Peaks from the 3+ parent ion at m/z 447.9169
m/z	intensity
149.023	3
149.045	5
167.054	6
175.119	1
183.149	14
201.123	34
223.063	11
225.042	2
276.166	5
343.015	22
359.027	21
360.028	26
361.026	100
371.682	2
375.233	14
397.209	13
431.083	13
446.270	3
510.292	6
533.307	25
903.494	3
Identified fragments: {"y1": 175.119, "y2": 276.166, "y3": 375.233, "y4": 446.270, "y5": 533.307, "y9": 903.494, "b5": 510.292, "a2": 201.123, "int PLAD": 397.209}
Proposed peptides:
1. DLPLADLASAVTR (prob. 98%)
Mods: none
Calculated mass: 1340.7300 Da
Error: -0.8 ppm
Share of listed intensity explained: 32%
Bond coverage: 7 of 12
Protein's organism: Pseudomonas putida
Observed mass: 1340.729 Da

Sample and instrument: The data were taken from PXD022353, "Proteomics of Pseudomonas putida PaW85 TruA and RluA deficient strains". The sample originates from Pseudomonas putida KT2440. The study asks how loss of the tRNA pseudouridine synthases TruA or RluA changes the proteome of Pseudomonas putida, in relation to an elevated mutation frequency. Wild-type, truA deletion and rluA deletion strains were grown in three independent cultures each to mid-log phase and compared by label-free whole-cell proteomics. Proteins were cut into peptides with trypsin. Instrument used: LTQ Orbitrap XL.